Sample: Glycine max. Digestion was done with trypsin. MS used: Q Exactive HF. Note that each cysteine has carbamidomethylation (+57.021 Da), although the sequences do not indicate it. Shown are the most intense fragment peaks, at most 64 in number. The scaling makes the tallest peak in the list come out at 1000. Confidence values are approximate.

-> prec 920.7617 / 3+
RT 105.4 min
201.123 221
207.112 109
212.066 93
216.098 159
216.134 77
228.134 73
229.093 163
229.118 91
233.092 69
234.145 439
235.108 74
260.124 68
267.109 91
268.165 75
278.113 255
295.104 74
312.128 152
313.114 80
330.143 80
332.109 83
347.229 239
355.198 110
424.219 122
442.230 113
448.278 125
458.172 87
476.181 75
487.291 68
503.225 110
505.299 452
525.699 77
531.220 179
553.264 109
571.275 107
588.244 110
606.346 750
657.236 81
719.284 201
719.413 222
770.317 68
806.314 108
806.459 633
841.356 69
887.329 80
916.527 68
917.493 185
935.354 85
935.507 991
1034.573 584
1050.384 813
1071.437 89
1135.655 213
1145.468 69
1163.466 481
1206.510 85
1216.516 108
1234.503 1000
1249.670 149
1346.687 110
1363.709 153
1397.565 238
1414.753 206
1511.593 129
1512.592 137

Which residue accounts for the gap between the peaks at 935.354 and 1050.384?
The residue matching the gap of 115.030 is aspartate (D), residue mass 115.027.

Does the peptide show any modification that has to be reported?
No, none to report.

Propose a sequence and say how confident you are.
YTEHGMSEDLAYNNTVESITGTISK
Confidence: secure, 99%

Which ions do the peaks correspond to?
201.123 = int(TV); 207.112 = int(AY-CO); 216.098 = int(NT); 216.134 = y(2)-H2O; 229.093 = int(NN); 229.118 = int(DL); 234.145 = y(2); 235.108 = int(AY); 260.124 = int(TGT); 267.109 = int(EH); 278.113 = int(YN); 312.128 = int(NNT-H2O); 330.143 = int(NNT); 332.109 = int(SED); 347.229 = y(3); 448.278 = y(4); 487.291 = y(5)-H2O; 503.225 = a(4); 505.299 = y(5); 525.699 = b(9)++; 531.220 = b(4); 588.244 = b(5); 606.346 = y(6); 719.284 = b(6); 806.314 = b(7); 806.459 = y(8); 917.493 = y(9)-H2O; 935.354 = b(8); 935.507 = y(9); 1034.573 = y(10); 1050.384 = b(9); 1145.468 = b(10)-H2O; 1163.466 = b(10); 1206.510 = a(11); 1234.503 = b(11); 1249.670 = y(12); 1346.687 = y(13)-NH3; 1363.709 = y(13); 1397.565 = b(12); 1511.593 = b(13); 1512.592 = b(13) isotope

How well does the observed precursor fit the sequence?
Against the calculated m/z of 920.7605, the error is +1.3 ppm.

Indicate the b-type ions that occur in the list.
b4, b5, b6, b7, b8, b9, b10, b11, b12 and b13.

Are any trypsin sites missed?
No missed sites.